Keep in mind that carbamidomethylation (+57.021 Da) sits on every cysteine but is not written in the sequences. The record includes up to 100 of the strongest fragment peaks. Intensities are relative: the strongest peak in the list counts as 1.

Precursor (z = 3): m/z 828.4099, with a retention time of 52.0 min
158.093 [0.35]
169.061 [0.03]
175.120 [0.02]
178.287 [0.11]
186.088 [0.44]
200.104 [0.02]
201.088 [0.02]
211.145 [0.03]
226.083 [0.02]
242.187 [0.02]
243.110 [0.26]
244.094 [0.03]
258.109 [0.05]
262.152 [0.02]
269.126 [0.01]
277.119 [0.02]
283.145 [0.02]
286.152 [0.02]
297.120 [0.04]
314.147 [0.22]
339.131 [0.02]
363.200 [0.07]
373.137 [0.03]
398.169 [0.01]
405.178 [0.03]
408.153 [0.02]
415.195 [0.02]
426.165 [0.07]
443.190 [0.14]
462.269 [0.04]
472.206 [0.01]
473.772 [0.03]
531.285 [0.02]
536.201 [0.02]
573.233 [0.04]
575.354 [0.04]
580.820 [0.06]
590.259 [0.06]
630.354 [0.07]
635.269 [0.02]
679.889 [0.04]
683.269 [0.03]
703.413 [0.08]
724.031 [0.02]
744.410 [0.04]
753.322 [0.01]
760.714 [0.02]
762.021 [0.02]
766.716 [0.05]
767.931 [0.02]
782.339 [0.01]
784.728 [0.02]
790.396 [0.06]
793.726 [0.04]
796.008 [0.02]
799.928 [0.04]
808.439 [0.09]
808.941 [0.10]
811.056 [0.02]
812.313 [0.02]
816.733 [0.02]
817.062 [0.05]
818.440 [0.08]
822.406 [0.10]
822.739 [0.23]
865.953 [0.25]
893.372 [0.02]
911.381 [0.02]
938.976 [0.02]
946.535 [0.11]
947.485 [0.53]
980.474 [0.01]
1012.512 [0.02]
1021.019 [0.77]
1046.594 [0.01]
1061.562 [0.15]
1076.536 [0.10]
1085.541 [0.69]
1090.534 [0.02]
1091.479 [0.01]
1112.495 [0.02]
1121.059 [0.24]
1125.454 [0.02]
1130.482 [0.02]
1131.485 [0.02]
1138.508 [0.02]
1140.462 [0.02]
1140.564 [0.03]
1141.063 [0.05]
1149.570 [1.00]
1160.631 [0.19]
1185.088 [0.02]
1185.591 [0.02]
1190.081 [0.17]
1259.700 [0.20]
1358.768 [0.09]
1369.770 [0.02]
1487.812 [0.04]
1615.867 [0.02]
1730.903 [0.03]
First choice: NAGAEFYDQEVVVDKDQLVTSR
Conf.: confident, 99%
Mods: none
Molecular formula: C107H167N29O39
Mass error: +4.1 ppm
Intensity explained: 89%
Precursor neutral mass: 2482.208 Da
Annotation: a2 at 158.093; b2-NH3 at 169.061; y1 at 175.120; b2 at 186.088; int(AGA) at 200.104; int(AE) at 201.088; b3-NH3 at 226.083; b3 at 243.110; int(DQ) at 244.094; int(QE) at 258.109; y2 at 262.152; int(EF) at 277.119; a4 at 286.152; b4-NH3 at 297.120; b4 at 314.147; y3 at 363.200; int(DQE) at 373.137; int(GAEF) at 405.178; a5 at 415.195; b5-NH3 at 426.165; b5 at 443.190; y4 at 462.269; int(DQEV) at 472.206; y8++ at 473.772; y9++ at 531.285; int(YDQE) at 536.201; b6-NH3 at 573.233; y5 at 575.354; y10++ at 580.820; b6 at 590.259; y11++ at 630.354; y12++ at 679.889; y6 at 703.413; y13++ at 744.410; b7 at 753.322; y20+++ at 766.716; y21+++ at 790.396; y14-NH3++ at 799.928; y14++ at 808.439; y14++ M+1 at 808.941; y7 at 818.440; precursor-H2O+++ at 822.406; precursor-NH3+++ at 822.739; y15++ at 865.953; y16-NH3++ at 938.976; y8 at 946.535; y16++ at 947.485; y17-NH3++ at 1012.512; y17++ at 1021.019; y9 at 1061.562; y18-H2O++ at 1076.536; y18++ at 1085.541; y19++ at 1121.059; b10 at 1125.454; y20-H2O++ at 1140.564; y20-NH3++ at 1141.063; y20++ at 1149.570; y10 at 1160.631; y21++ at 1185.088; y21++ M+1 at 1185.591; y11 at 1259.700; y12 at 1358.768; y13 at 1487.812; y14 at 1615.867; y15 at 1730.903

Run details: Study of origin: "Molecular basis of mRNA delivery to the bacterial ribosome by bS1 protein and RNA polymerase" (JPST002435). Source species: Escherichia coli. Recorded for this sample: fraction: peptide SEC fraction 8. Enzymatic digestion was performed using trypsin. The instrument was Orbitrap Fusion Lumos, and the fragmentation method was HCD.